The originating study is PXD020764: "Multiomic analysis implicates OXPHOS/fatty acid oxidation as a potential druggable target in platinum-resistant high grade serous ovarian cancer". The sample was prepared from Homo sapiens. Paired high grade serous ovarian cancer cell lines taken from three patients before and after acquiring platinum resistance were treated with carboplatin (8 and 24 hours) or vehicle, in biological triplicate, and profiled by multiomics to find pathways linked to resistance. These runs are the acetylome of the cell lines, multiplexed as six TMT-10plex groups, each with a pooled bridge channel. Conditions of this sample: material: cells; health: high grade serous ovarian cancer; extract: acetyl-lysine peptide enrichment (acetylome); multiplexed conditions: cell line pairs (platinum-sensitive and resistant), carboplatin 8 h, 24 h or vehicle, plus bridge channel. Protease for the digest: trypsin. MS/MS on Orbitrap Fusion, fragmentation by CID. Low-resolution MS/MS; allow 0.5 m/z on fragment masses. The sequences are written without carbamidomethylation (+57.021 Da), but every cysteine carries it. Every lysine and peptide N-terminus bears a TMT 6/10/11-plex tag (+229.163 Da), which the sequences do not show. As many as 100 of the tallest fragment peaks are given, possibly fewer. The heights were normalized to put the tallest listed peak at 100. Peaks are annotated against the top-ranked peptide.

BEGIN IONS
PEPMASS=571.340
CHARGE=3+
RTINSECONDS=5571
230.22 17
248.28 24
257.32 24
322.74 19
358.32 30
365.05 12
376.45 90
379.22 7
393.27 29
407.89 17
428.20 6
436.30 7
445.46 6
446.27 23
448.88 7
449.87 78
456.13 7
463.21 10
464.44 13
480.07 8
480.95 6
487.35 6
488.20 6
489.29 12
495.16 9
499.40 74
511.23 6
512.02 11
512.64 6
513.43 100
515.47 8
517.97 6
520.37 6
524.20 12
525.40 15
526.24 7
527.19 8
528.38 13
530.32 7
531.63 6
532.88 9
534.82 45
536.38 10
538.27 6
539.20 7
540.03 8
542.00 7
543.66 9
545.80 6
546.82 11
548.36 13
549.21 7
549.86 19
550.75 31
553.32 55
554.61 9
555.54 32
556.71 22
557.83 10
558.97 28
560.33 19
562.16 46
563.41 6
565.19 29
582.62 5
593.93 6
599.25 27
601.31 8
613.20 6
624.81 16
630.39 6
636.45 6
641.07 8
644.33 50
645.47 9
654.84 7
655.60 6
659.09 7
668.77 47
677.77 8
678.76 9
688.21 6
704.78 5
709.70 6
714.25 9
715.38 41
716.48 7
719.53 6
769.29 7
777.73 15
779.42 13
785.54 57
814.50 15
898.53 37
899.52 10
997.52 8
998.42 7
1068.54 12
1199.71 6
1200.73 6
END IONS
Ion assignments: 376.45 y1 +K; 513.43 y2 +H; 257.32 y2 2+; 644.33 y3 +M; 322.74 y3 2+; 715.38 y4 +A; 814.50 y5 +V; 407.89 y5 2+; 464.44 y6 2+ +L; 528.38 b3 +QAV; 599.25 b4 +A; 785.54 b5 +W; 393.27 b5 2+; 898.53 b6 +L; 449.87 b6 2+; 997.52 b7 +V; 499.40 b7 2+; 1068.54 b8 +A; 534.82 b8 2+; 1199.71 b9 +M; 668.77 b10 2+ +H; 358.32 b1 or y1-H2O; 645.47 y3 isotope; 716.48 y4 isotope; 899.52 b6 isotope
Call: QAVAWLVAMHK
Estimated confidence: 0.99
PTMs: only the fixed ones
Formula: C74[13C]8H132N18[15N]2O17S
Monoisotopic mass: 1711.0009 Da
Share of listed intensity explained: 50%
Backbone bonds with an ion: 8 of 10
Protein's organism: Homo sapiens
Neutral mass: 1710.998 Da